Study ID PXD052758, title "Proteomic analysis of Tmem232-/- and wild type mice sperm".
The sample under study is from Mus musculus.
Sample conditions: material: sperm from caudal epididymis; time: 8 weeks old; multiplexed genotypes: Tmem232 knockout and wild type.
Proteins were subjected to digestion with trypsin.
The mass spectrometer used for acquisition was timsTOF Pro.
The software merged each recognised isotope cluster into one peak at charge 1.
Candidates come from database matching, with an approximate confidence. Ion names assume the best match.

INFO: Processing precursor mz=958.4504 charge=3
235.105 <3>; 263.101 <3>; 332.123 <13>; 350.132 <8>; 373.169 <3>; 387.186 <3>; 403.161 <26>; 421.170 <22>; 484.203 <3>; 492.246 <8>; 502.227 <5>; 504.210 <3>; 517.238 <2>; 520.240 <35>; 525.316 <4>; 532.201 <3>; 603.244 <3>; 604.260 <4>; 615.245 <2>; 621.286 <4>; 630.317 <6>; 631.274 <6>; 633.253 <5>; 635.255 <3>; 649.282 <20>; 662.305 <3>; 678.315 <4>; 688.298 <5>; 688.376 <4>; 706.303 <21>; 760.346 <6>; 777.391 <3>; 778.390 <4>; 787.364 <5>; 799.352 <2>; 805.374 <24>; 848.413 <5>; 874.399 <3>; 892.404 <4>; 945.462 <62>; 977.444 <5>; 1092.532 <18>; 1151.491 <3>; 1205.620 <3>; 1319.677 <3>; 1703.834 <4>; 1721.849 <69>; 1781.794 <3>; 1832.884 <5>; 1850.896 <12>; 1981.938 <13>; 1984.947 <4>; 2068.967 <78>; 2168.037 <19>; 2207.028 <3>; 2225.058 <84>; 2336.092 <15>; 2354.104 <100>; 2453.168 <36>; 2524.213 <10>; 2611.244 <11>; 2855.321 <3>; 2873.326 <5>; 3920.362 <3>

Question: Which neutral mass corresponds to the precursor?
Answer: Taking the proton mass 1.00728 off the m/z and then multiplying by 3 gives 2872.329 Da.

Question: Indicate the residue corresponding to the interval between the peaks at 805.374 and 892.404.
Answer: Gap: 87.030 | Match: serine (S) | Residue mass: 87.032

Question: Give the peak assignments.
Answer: 235.105 (a2); 263.101 (b2); 332.123 (b3-H2O); 350.132 (b3); 387.186 (internal SAVE); 403.161 (b4-H2O); 421.170 (b4); 492.246 (a5); 502.227 (b5-H2O); 517.238 (internal PGTFN); 520.240 (b5); 525.316 (y4); 621.286 (a6); 631.274 (b6-H2O); 649.282 (b6); 678.315 (a7); 688.298 (b7-H2O); 688.376 (y5); 706.303 (b7); 787.364 (b8-H2O); 799.352 (internal PC[Carbamidomethyl]YQIH); 805.374 (b8); 848.413 (y6); 874.399 (b9-H2O); 892.404 (b9); 945.462 (y7); 1092.532 (y8); 1205.620 (y9); 1319.677 (y10); 1703.834 (y14-H2O); 1721.849 (y14); 1781.794 (b17); 1832.884 (y15-H2O); 1850.896 (y15); 1981.938 (y16); 2068.967 (y17); 2168.037 (y18); 2207.028 (y19-H2O); 2225.058 (y19); 2336.092 (y20-H2O); 2354.104 (y20); 2453.168 (y21); 2524.213 (y22); 2611.244 (y23); 2873.326 (precursor)

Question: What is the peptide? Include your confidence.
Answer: DFSAVEGVSMEPGTFNLFPC[Carbamidomethyl]YQIHK
Certainty: 0.99

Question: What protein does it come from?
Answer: Collagen alpha-1(XIV) chain (Col14a1, Q80X19), residues 1243 to 1267.